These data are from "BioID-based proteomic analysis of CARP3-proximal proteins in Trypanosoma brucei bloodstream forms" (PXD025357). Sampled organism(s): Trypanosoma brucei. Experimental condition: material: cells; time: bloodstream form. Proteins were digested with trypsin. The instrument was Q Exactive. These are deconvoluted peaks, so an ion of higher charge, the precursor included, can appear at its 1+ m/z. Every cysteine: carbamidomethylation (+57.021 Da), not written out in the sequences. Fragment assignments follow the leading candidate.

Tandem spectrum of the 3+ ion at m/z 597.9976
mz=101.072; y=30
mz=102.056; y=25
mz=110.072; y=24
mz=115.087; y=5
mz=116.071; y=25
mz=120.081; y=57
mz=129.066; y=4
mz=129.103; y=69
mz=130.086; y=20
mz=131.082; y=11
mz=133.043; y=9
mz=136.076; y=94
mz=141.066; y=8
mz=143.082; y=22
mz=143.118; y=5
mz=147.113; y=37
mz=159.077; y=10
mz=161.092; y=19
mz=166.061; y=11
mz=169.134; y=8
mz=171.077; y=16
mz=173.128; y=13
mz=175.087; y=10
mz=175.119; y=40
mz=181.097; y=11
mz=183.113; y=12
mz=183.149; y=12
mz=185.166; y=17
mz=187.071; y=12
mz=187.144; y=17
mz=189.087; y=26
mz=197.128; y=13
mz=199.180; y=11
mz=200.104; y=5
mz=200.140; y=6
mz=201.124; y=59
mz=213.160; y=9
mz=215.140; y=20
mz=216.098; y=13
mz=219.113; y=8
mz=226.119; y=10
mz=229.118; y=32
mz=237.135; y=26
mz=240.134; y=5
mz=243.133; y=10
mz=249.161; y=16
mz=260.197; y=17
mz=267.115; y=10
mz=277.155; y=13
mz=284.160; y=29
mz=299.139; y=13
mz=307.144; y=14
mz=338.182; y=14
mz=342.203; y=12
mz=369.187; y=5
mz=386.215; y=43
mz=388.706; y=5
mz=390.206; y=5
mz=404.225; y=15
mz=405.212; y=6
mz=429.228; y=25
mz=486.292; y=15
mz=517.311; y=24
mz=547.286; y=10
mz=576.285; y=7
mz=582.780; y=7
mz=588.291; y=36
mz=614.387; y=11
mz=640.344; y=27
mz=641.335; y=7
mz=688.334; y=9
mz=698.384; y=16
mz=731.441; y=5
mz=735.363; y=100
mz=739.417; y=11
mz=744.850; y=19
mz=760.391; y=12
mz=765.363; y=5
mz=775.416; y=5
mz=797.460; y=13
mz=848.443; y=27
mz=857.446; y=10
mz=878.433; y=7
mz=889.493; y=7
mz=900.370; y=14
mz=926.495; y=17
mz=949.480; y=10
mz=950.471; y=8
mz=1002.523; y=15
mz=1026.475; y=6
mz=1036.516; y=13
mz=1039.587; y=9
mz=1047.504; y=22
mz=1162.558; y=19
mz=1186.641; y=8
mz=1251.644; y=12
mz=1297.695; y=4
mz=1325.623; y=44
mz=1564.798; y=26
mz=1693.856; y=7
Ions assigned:
mz,ion
101.07,imm(Q)
120.08,imm(F)
175.12,y(1)
386.22,y(4)-H2O
404.23,y(4)
517.31,y(5)
731.44,y(7)
775.42,b(7)
889.49,y(9)
1564.80,y(15)
Suggested sequence: KVNNFTAQGTTLLSAAR
Confidence: high
Formula: C77H130N24O25
Bonds covered: 7 of 16
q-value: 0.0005
Protein's organism: Trypanosoma brucei
Observed mass: 1790.971 Da